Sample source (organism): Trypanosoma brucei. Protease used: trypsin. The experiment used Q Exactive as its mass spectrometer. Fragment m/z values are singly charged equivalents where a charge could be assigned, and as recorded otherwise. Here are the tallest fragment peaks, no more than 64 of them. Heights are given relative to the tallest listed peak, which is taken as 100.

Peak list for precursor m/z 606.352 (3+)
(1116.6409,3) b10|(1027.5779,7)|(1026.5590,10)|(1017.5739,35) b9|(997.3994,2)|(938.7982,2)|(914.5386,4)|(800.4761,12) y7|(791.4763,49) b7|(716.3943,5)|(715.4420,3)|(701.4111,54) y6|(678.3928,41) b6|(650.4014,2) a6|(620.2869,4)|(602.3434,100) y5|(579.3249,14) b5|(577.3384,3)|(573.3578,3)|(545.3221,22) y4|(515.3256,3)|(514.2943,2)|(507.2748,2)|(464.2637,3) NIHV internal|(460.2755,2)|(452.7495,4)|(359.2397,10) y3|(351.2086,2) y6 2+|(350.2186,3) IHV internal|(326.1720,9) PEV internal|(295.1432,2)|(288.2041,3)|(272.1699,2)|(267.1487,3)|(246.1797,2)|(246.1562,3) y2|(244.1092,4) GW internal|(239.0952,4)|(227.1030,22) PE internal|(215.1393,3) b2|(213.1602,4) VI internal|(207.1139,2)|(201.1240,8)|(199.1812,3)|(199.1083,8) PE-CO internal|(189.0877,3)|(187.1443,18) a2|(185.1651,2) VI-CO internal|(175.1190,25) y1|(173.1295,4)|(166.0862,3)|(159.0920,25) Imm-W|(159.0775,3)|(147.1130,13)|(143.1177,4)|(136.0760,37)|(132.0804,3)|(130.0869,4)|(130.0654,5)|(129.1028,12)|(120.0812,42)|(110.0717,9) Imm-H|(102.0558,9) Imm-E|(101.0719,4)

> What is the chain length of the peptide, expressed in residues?
Residues: 16.

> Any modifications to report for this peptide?
Nope.

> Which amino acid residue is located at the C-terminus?
R = arginine.

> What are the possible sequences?
TLNIHVIPEVVGWLAR
Posterior probability: 0.99

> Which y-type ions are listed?
y1, y2, y3, y4, y5, y6 and y7.

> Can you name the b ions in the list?
b2, b5, b6, b7, b9 and b10.

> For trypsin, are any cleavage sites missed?
Count: 0.

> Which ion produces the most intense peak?
m/z 602.3434: y5, the last 5 residues (GWLAR), charge 1+.